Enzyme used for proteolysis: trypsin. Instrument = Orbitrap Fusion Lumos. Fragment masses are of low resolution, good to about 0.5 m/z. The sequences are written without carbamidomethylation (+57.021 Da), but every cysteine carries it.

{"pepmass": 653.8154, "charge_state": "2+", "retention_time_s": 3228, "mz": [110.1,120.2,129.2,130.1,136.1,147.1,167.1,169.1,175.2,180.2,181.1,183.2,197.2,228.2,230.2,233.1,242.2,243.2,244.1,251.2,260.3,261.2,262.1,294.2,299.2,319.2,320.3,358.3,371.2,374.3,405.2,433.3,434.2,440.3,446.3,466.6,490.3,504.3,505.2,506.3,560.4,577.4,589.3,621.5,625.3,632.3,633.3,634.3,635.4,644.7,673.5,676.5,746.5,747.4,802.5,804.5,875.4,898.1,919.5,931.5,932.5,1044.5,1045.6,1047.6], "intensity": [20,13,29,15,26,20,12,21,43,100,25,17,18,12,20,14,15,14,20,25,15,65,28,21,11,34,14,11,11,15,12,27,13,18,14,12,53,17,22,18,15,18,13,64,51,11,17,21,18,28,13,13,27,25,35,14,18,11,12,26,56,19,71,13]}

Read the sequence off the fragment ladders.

A neutral mass of 1305.616 Da follows from the precursor at m/z 653.8154 with charge 2+.

Starting from water plus a proton (19.018), the y series reads from the C-terminus:
y1 175.2: +156.2 = R
y? 446.3: +271.1 = a mass that would fit D + R
y? 577.4: +131.1 = M
y? 676.5: +99.1 = V
y? 804.5: +128.0 = K/Q
y? 919.5: +115.0 = D
y? 1047.6: +128.1 = K/Q
Delta (MH+ - last y): 259.0 = a mass that would fit C(+57.02) + V, or K/Q + M

Reading from the N-terminal end, the b series starts at a proton (1.007):
b2 260.3: +259.3 = a mass that would fit C(+57.02) + V, or K/Q + M
b? 932.5: +672.2 = a gap of unknown composition
b? 1045.6: +113.1 = L/I
From the last b ion to the whole peptide (MH+, less water): 243.0 = a mass that would fit D + K/Q, or E + N, or G + W, or R + S

Joining the ladders at b 932.5 and y 446.3: 71.2 = A
Joining the ladders at b 1045.6 and y 175.2: 86.8 = S

Together the steps give (259.3 Da)(K/Q)D(K/Q)VMALSR, with each open stretch written as its mass. Mass does not tell L from I, so L stands for either.

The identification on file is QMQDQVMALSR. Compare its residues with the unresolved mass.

259.3 Da is QM, whose residues add up to 259.099.
Its calculated mass is 1305.617 Da, and the precursor gives 1305.616.

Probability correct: 99%
Assigned peaks: y1 +R at 175.2, y4 +ALS at 446.3, y5 +M at 577.4, y6 +V at 676.5, y7 +Q at 804.5, y8 +D at 919.5, y9 +Q at 1047.6, b2 +QM at 260.3, b8 at 932.5, b9 +L at 1045.6, y2-H2O at 244.1, y3-NH3 at 358.3, y5-NH3 at 560.4, b2-H2O at 242.2, b3-NH3 at 371.2